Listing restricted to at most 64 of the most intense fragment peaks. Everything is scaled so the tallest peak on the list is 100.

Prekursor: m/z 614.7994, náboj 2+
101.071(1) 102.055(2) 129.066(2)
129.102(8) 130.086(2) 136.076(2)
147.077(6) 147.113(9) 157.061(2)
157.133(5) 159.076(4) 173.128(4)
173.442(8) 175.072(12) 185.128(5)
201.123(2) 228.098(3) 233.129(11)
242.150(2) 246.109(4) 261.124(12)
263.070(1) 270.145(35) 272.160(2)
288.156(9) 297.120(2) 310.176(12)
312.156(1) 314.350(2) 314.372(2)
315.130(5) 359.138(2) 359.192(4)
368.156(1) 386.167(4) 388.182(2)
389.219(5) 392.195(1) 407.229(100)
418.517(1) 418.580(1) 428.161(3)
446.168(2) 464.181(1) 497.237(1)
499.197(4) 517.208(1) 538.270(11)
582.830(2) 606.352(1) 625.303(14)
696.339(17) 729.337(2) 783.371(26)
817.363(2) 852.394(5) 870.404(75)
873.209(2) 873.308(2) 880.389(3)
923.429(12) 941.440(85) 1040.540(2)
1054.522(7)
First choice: SSIASSASMPYK
Certainty: near certain, 99%
Other candidates: n/a
PTMs: none | Theoretical neutral mass: 1227.5805 Da | Error: +3.0 ppm | Explained intensity: 88% | Cleavages seen: 10 of 11 | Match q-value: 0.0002 | Organism: Homo sapiens | Measured neutral mass: 1227.584 Da
Annotation:
147.113	y1
310.176	y2
407.229	y3
538.270	y4
625.303	y5
696.339	y6
783.371	y7
870.404	y8
941.440	y9
1054.522	y10
175.072	b2
288.156	b3
359.192	b4
129.102	y1-H2O
130.086	y1-NH3
389.219	y3-H2O
852.394	y8-H2O
923.429	y9-H2O
157.061	b2-H2O
270.145	b3-H2O
147.077	a2
157.133	internal IA-CO
159.076	internal AS
173.128	internal SI-CO
185.128	internal IA
201.123	internal SI
228.098	internal ASS-H2O
233.129	internal PY-CO
246.109	internal ASS
261.124	internal PY
272.160	internal SIA
136.076	immonium Y

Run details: Sampled organism(s): Homo sapiens. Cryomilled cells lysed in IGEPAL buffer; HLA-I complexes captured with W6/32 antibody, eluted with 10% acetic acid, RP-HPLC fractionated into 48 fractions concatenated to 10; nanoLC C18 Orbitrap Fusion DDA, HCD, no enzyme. The analysis was done without digesting the sample with a protease. MS used: Orbitrap Fusion.